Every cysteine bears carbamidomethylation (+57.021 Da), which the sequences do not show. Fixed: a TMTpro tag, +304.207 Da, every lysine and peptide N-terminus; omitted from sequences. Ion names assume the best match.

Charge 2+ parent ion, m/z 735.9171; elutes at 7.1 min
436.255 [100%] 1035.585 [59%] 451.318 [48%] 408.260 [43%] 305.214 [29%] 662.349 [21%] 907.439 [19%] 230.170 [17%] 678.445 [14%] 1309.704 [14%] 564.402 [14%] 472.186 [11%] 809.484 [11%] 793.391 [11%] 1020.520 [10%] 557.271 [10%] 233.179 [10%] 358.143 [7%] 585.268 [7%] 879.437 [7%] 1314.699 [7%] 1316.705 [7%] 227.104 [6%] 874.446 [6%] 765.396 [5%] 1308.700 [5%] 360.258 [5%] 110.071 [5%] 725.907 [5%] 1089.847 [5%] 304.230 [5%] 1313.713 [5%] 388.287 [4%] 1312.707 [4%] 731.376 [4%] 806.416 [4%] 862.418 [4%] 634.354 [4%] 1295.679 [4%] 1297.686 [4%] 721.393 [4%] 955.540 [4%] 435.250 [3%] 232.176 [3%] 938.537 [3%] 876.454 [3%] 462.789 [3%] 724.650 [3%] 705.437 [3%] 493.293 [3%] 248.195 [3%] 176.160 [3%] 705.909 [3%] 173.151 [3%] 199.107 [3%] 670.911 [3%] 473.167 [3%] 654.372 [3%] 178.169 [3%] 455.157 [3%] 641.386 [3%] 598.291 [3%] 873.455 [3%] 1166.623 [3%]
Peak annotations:
| m/z | ion |
|---|---|
| 199.107 | PE-CO internal |
| 227.104 | PE internal |
| 305.214 | tag ion |
| 358.143 | PEM internal |
| 408.260 | a1 |
| 436.255 | b1 |
| 451.318 | y1 |
| 472.186 | PEMN internal |
| 564.402 | y2 |
| 585.268 | PEMNI internal |
| 634.354 | a3 |
| 662.349 | b3 |
| 678.445 | y3 |
| 765.396 | a4 |
| 793.391 | b4 |
| 809.484 | y4 |
| 879.437 | a5 |
| 907.439 | b5 |
| 938.537 | y5 |
| 1020.520 | b6 |
| 1035.585 | y6 |
Candidates:
* MPEMNIK [near certain]
Mods: only the fixed ones; Elemental formula: C52[13C]14H113N11[15N]4O17S2; Share of listed intensity explained: 69%; Cleavages seen: 6 of 6; Protein match: Neuroblast differentiation-associated protein AHNAK (AHNAK, Q09666); Taxon: Homo sapiens; Observed mass: 1469.820 Da; Order not shown by the fragments: none

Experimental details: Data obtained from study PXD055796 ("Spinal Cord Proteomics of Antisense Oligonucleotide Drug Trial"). Species of origin: Homo sapiens. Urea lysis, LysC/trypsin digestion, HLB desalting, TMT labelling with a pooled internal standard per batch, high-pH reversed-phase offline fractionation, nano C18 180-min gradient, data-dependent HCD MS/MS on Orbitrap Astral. Sample conditions: run type: fraction series; material: spinal cord tissue; extract: high-pH reversed-phase peptide fraction; fraction: 06. Proteolysis was carried out with trypsin. Recorded with HCD fragmentation (instrument: Orbitrap Astral).